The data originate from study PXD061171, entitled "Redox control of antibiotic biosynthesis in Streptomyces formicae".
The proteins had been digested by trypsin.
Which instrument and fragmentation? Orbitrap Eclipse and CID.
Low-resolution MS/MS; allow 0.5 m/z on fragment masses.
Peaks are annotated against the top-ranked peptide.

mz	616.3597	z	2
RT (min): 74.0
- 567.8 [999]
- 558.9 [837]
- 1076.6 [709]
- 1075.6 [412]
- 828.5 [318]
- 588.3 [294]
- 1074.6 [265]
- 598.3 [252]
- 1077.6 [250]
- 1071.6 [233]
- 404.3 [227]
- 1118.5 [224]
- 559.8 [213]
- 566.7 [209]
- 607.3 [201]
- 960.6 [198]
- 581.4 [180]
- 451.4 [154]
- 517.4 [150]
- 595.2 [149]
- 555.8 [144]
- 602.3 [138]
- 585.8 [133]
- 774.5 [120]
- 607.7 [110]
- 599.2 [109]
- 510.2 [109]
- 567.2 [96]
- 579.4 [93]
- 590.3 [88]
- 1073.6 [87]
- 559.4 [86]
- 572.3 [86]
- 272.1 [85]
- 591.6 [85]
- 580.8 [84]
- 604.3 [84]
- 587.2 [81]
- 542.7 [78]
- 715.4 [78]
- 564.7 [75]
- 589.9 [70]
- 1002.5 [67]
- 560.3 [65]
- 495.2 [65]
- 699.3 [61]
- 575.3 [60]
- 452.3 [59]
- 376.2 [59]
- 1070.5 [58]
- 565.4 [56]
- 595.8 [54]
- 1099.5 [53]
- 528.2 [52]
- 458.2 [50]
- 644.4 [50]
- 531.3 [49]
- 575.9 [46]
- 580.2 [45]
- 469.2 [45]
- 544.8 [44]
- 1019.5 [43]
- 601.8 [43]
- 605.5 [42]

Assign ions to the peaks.
b7²⁺ = 558.9; y7 = 828.5; b3 = 588.3; b1 = 404.3; precursor-H2O²⁺ = 607.3; b6 = 960.6; b2 = 517.4; b4 = 774.5; y2 = 272.1; y6 = 715.4; a1 = 376.2; b7-NH3 = 1099.5; y4 = 458.2; y5 = 644.4

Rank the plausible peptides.
[TMTpro]-VLAWGERP [99%]

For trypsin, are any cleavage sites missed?
Missed sites: 0.